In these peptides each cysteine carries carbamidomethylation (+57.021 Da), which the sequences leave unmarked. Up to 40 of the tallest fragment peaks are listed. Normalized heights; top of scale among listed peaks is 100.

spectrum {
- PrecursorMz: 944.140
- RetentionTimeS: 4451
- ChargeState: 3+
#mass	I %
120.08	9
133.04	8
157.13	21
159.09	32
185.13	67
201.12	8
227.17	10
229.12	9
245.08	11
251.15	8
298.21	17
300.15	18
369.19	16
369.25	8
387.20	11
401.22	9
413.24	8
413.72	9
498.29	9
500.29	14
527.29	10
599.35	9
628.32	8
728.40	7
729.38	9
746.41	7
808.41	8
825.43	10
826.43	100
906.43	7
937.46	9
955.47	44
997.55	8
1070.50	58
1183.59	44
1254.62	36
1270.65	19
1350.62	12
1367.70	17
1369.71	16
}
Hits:
  LALAETFCLNCGIIALDEPTTNLDR(+10) (firm, 99%)
Monoisotopic mass: 2829.3916 Da
Explained intensity: 81%
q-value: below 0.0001
Neutral mass: 2829.398 Da
Residues whose order the peaks leave open: L1-A2, L9-G12, D24-R25
Peak annotations: imm. F 120.08 | imm. C(cam) 133.04 | a2 157.13 | b2 185.13 | internal-LD-CO 201.12 | internal-II 227.17 | internal-LD 229.12 | internal-DE 245.08 | b3 298.21 | y2 300.15 | b4 369.25 | y3 413.24 | y7++ 413.72 | b5 498.29 | y4 527.29 | b6 599.35 | y5 628.32 | b7-H2O 728.40 | y6 729.38 | b7 746.41 | y7-H2O 808.41 | y7 826.43 | b8 906.43 | y8-H2O 937.46 | y8 955.47 | y9 1070.50 | y10 1183.59 | y11 1254.62 | b12 1350.62 | y12 1367.70

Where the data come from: Derived from Homo sapiens. The sample: strain: HEK293T; material: nuclear extract pull-down; extract: mononucleosome pull-down, in-gel digest; bait: H2AK119ub1 mononucleosome and unmodified H2A mononucleosome mixed. Digestion: trypsin. Mass spectrometer Q Exactive, fragmentation HCD.